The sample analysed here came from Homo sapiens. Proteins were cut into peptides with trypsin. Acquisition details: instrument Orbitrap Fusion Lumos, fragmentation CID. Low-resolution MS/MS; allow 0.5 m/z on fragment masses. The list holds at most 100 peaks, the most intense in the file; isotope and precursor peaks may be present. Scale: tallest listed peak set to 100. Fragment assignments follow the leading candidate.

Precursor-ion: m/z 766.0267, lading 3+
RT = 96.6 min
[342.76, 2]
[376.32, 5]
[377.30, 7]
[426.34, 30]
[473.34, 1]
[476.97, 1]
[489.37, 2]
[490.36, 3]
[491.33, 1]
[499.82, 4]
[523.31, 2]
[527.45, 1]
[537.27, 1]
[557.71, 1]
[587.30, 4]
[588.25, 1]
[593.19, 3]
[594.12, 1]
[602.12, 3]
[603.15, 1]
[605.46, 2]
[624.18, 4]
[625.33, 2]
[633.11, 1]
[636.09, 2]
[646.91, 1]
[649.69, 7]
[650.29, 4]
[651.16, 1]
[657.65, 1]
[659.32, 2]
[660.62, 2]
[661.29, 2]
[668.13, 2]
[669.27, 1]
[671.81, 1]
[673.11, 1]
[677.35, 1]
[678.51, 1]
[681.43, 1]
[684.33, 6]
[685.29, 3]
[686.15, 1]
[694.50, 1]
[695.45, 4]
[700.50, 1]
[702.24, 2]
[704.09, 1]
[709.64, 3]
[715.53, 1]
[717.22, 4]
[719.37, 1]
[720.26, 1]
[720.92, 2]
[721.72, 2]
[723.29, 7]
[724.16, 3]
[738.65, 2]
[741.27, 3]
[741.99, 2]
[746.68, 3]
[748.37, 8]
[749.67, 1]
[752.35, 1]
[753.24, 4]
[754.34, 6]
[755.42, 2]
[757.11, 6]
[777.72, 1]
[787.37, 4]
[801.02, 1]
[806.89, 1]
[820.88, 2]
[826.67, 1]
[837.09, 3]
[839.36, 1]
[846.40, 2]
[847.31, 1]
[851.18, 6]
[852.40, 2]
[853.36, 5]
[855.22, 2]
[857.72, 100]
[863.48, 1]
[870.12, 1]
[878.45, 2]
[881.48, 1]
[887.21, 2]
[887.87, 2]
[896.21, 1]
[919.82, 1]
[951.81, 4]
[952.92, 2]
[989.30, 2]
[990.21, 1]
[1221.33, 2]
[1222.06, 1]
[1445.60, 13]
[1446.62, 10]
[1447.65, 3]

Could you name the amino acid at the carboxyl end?
Arginine [R].

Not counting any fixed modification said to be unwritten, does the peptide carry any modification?
Yes, report a TMT 6/10/11-plex tag on the N-terminus, a TMT 6/10/11-plex tag on K1, phosphorylation on S3, phosphorylation on S5 and carbamidomethylation on C12.

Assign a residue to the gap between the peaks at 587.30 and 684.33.
A gap of 97.03 fits proline (P), residue mass 97.05.

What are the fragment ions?
y5 624.18 | y8^2 490.36 | b1 587.30 | b2 684.33 | b2^2 342.76 | b10^2 837.09 | b3-98^2 377.30 | b11-98^2 853.36 | y7^2 or b3^2 426.34 | b8 or y12 1445.60 | b1 isotope 588.25 | y5 isotope 625.33 | b2 isotope 685.29

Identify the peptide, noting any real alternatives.
[+229.1629]-K[+229.1629]PS[+79.9663]ES[+79.9663]VAQRAMC[+57.0215]SAR
Conf.: confident, 98%